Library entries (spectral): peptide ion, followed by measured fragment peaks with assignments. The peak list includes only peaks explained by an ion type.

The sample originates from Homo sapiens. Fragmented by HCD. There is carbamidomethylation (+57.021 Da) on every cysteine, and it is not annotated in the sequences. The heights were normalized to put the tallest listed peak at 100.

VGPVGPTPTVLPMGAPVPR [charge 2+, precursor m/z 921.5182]
129.102=14 = a_2
155.081=5 = int GP
169.134=28 = int PV-CO
173.129=9 = int TV-CO
175.119=9 = y_1
197.129=5 = int PV
201.123=8 = int TV
226.155=8 = a_3
254.149=30 = b_3
298.177=8 = int PTV
311.171=8 = int GPVG
325.222=20 = a_4
353.219=10 = b_4
382.245=21 = a_5
410.242=16 = b_5
468.294=10 = y_4
590.326=8 = b_7-H2O
596.346=7 = y_6
617.851=18 = y_12++
659.375=9 = y_13-H2O++
745.420=5 = y_15++
824.445=62 = y_8
843.477=34 = y_17++
871.988=8 = y_18++
872.485=10 = y_18++ M+1
913.012=11 = prec-NH3++
937.528=31 = y_9
1018.601=4 = b_11
1019.596=5 = b_11 M+1
1036.596=12 = y_10
1234.697=100 = y_12
1335.758=9 = y_13
1432.803=78 = y_14
1489.819=66 = y_15
1588.893=10 = y_16
Conf.: firm

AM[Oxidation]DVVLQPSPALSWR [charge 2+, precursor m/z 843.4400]
155.081=2 = b_2-CH4SO
173.128=3 = int LS-CO
175.119=5 = y_1
187.107=3 = int DV-CO
201.123=2 = int LS
215.103=3 = int DV
219.079=16 = b_2
242.149=2 = int LQ
263.069=5 = int M[Oxidation]D
270.108=3 = b_3-CH4SO
314.170=5 = int DVV
334.106=35 = b_3
361.197=2 = y_2
362.138=7 = int M[Oxidation]DV
369.174=2 = b_4-CH4SO
405.179=21 = a_4
433.173=28 = b_4
448.229=5 = y_3
461.209=2 = int M[Oxidation]DVV
468.243=3 = b_5-CH4SO
504.248=7 = a_5
514.231=2 = b_5-H2O
532.243=12 = b_5
581.329=3 = b_6-CH4SO
617.334=2 = a_6
645.327=5 = b_6
709.389=2 = b_7-CH4SO
729.403=6 = y_6
773.384=2 = b_7
816.437=3 = y_7
895.479=2 = y_8-H2O
896.464=3 = y_8-NH3
913.487=100 = y_8
1023.533=3 = y_9-H2O
1024.520=8 = y_9-NH3
1041.546=26 = y_9
1137.603=2 = y_10-NH3
1154.630=39 = y_10
1236.669=2 = y_11-NH3
1253.699=22 = y_11
1467.794=4 = y_13
Conf.: firm